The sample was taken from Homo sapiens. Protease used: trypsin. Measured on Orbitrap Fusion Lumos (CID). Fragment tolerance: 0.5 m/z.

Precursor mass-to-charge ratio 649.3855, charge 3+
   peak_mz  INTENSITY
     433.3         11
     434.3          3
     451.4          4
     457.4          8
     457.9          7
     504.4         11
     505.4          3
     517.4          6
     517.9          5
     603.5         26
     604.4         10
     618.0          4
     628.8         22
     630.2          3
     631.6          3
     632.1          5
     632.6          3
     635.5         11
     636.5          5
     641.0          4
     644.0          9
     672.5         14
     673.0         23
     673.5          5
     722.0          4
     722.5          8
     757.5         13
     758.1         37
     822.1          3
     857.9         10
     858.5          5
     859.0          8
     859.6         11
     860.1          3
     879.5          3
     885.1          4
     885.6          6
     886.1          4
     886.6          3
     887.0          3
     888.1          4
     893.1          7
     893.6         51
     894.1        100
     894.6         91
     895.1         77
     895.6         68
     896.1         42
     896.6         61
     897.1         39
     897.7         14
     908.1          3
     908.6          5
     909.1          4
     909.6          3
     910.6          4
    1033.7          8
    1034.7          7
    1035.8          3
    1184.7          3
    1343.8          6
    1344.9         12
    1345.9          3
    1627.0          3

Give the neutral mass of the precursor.
Taking the proton mass 1.00728 off the m/z and then multiplying by 3 gives 1945.135 Da.

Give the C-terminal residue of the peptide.
Lysine, written K.

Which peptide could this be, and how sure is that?
(tmtpro)-QAVPGRPGPFPSK(tmtpro) (0.99)

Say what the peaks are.
y1+ = 451.4 | y3+ = 635.5 | y5+ = 879.5 | y7+ = 1033.7 | y7++ = 517.4 | y10+ = 1343.8 | y10++ = 672.5 | y11++ = 722.0 | b1+ = 433.3 | b2+ = 504.4 | b3+ = 603.5 | b6++ = 457.4 | b5+ or y12++ = 757.5 | b2+ 13C = 505.4 | b3+ 13C = 604.4 | y3+ 13C = 636.5

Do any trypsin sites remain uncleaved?
There are none.

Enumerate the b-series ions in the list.
b1, b2, b3 and b6.